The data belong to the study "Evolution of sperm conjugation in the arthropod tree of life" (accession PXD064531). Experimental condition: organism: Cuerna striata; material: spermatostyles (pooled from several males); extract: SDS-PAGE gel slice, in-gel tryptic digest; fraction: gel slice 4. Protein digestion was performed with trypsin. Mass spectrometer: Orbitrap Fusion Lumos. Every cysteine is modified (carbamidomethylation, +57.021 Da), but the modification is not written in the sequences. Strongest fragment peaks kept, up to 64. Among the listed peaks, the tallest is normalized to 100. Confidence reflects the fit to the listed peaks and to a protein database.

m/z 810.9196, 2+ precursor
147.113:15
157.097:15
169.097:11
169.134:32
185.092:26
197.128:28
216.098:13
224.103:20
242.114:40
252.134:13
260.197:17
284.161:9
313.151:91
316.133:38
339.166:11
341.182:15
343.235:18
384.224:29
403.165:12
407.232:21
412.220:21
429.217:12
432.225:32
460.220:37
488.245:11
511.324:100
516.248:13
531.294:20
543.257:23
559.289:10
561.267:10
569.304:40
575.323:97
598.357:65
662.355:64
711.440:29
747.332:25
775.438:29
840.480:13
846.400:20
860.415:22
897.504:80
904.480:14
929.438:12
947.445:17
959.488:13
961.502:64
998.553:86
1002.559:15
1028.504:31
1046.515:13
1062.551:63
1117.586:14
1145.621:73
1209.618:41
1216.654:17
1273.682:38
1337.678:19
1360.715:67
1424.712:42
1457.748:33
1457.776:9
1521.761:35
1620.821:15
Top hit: VPSGAFTGEISPAM(ox)IK [99%]
Intensity explained: 83% | Bond coverage: 14 of 15 | Precursor neutral mass: 1619.825 Da
Marked peaks:
- 147.11: y1
- 169.13: a2
- 197.13: b2
- 216.10: internal SGA
- 224.10: internal PSG-H2O
- 242.11: internal PSG
- 260.20: y2
- 284.16: b3
- 313.15: internal PSGA
- 316.13: internal PAM(ox)
- 341.18: b4
- 343.24: y3-CH4SO
- 384.22: a5
- 403.17: internal SPAM(ox)
- 407.23: y3
- 412.22: b5
- 429.22: internal PAM(ox)I
- 460.22: internal PSGAF
- 511.32: y5-CH4SO
- 531.29: a6
- 559.29: b6
- 561.27: internal PSGAFT
- 575.32: y5
- 598.36: y6-CH4SO
- 662.36: y6
- 711.44: y7-CH4SO
- 775.44: y7
- 840.48: y8-CH4SO
- 846.40: b9
- 897.50: y9-CH4SO
- 904.48: y8
- 959.49: b10
- 961.50: y9
- 998.55: y10-CH4SO
- 1028.50: b11-H2O
- 1046.52: b11
- 1062.55: y10
- 1145.62: y11-CH4SO
- 1209.62: y11
- 1216.65: y12-CH4SO
- 1273.68: y13-CH4SO
- 1337.68: y13
- 1360.72: y14-CH4SO
- 1424.71: y14
- 1521.76: y15
- 1620.82: precursor